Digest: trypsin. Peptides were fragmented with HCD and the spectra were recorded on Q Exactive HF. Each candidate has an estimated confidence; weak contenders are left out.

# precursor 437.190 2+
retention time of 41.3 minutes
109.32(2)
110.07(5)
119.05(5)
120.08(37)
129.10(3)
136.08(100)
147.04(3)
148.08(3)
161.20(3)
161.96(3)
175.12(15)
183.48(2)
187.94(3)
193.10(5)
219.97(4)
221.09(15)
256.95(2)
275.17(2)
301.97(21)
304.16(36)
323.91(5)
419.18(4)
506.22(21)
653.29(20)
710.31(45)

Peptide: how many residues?
Residue count: 7.

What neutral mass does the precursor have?
872.365 Da, from (m/z − 1.00728) × 2.

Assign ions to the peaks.
immonium Y 136.08, y_6 710.31, immonium F 120.08, y_2 304.16, y_4 506.22, y_5 653.29, y_1 175.12, b_2 221.09, a_2 193.10, y_3 419.18

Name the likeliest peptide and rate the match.
1) YGFSDER | 0.99

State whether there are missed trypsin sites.
No missed cleavages.